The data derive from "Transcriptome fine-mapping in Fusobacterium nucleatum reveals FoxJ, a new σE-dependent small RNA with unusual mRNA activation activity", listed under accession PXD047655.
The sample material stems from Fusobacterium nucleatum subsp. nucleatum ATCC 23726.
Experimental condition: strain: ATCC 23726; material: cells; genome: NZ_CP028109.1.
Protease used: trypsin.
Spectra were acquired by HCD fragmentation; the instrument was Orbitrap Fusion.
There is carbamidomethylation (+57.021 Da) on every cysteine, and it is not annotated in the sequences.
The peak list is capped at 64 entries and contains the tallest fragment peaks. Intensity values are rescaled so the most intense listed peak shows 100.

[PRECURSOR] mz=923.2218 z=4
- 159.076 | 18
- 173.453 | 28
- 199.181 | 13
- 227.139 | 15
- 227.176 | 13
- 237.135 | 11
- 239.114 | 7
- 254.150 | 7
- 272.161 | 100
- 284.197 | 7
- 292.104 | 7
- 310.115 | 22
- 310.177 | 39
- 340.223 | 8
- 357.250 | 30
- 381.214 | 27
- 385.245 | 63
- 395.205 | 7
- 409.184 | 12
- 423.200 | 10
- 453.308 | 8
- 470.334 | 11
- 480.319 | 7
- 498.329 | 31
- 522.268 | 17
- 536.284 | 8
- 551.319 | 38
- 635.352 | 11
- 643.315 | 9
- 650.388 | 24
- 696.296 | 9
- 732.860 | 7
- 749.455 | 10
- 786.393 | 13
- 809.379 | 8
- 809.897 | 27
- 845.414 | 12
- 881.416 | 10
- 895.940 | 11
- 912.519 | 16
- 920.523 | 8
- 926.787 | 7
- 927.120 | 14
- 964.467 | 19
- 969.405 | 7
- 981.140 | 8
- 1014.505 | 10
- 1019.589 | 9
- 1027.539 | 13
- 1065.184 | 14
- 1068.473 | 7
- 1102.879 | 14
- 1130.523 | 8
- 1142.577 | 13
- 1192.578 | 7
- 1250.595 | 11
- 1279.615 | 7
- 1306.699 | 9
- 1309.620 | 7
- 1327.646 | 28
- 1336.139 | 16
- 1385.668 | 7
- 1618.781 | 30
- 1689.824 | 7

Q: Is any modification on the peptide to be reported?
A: No modifications to list.

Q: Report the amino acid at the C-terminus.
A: That is lysine (K).

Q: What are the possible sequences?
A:
1) TGLIILGDHVTADAGTGAVHTAPGHGQDDYVVGLAYK, probability 0.99

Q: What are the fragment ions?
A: 310.18 (y2+) | 381.21 (y3+) | 551.32 (y5+) | 650.39 (y6+) | 749.46 (y7+) | 912.52 (y8+) | 1027.54 (y9+) | 1142.58 (y10+) | 1327.65 (y12+) | 732.86 (y13++) | 1618.78 (y15+) | 809.90 (y15++) | 1689.82 (y16+) | 845.41 (y16++) | 895.94 (y17++) | 964.47 (y18++) | 643.32 (y18+++) | 1192.58 (y24++) | 1336.14 (y27++) | 1385.67 (y28++) | 159.08 (b2+) | 272.16 (b3+) | 385.25 (b4+) | 498.33 (b5+) | 920.52 (b9+) | 1019.59 (b10+) | 1306.70 (b13+) | 926.79 (b29+++) | 981.14 (b30+++) | 254.15 (b3-H2O+) | 480.32 (b5-H2O+) | 357.25 (a4+) | 470.33 (a5+) | 199.18 (int LI-CO) | 227.18 (int LI) | 237.14 (int HV) | 239.11 (int HT) | 284.20 (int GLI) | 310.12 (int GDH) | 409.18 (int GDHV) | 423.20 (int LGDH) | 927.12 (b29+++ iso1)

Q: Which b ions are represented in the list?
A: b2, b3, b4, b5, b9, b10, b13, b29 and b30.

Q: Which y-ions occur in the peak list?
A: y2, y3, y5, y6, y7, y8, y9, y10, y12, y13, y15, y16, y17, y18, y24, y27 and y28.

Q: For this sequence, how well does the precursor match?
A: Error +2.6 ppm vs. calculated m/z 923.2194.

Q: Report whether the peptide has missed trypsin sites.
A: No.